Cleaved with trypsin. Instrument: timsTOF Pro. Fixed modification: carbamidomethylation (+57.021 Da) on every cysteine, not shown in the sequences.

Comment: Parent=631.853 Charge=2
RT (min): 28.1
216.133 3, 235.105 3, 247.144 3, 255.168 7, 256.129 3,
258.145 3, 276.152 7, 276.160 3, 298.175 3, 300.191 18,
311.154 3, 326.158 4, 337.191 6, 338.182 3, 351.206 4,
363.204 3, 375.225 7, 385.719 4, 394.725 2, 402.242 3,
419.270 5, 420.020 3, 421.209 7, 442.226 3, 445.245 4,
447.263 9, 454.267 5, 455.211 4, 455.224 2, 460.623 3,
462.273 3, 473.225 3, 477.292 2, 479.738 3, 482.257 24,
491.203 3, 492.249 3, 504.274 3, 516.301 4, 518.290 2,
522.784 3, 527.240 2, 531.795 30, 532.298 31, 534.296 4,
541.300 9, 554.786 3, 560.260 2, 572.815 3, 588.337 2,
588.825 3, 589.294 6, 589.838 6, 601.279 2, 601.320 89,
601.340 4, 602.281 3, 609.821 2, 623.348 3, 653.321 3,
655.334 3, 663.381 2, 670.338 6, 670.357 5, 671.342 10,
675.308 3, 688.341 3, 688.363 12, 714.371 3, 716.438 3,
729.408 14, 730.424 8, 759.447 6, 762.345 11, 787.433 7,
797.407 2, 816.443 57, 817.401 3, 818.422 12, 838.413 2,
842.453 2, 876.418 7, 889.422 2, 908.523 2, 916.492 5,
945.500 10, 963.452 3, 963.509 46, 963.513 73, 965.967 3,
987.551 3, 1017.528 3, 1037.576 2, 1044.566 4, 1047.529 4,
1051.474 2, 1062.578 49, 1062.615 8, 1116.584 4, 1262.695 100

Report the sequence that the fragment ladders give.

The neutral mass is 1261.691 Da for the 2+ precursor at m/z 631.853.

y series, C-terminal residue first, counted from water plus a proton (19.018):
y2 276.152: +257.134 = a gap that fits A + W, or E + K, or R + T (order open)
y3 375.225: +99.073 = V
y4 504.274: +129.049 = E
y5 601.320: +97.046 = P
y6 729.408: +128.088 = K
y7 816.443: +87.035 = S
y8 963.513: +147.070 = F
y9 1062.578: +99.065 = V
From the final y ion to the full peptide (MH+): 200.12 = a gap that fits L/I + S, or T + V (order open)

b ions: N-terminus first, starting mass one proton (1.007):
b? 300.191: +299.184 = a stretch that the mass alone does not identify
b? 447.263: +147.072 = F
b? 534.296: +87.033 = S
b? 759.447: +225.151 = a gap that fits K + P (order open)
b? 987.551: +228.104 = a gap that fits D + L/I, or E + V, or M + P, or N + N (order open)
b? 1116.584: +129.033 = E
Final b -> MH+ less water: 128.10 = K

These steps get as far as (200.12 Da)VFSKPEVEK, leaving the gaps open.

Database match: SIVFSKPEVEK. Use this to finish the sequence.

200.12: SI, 200.116 by calculation
Whole peptide: calculated 1261.692 Da, measured 1261.691.

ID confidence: confident, 99%
Labelled peaks: 276.152 = y2 +EK, 375.225 = y3 +V, 504.274 = y4 +E, 601.320 = y5 +P, 729.408 = y6 +K, 816.443 = y7 +S, 963.513 = y8 +F, 482.257 = y8++, 1062.578 = y9 +V, 531.795 = y9++, 588.337 = y10++ +I, 300.191 = b3 +SIV, 447.263 = b4 +F, 534.296 = b5 +S, 759.447 = b7 +KP, 987.551 = b9 +EV, 1116.584 = b10 +E, 258.145 = y2-H2O, 945.500 = y8-H2O, 1044.566 = y9-H2O, 522.784 = y9-H2O++, 623.348 = parent-NH3++, 1262.695 = parent, 216.133 = internal SK, 235.105 = internal FS, 247.144 = internal VF, 363.204 = internal FSK, 442.226 = internal SKPE, 454.267 = internal KPEV, 455.211 = internal PEVE, 462.273 = internal VFSK, 532.298 = y9++ iso1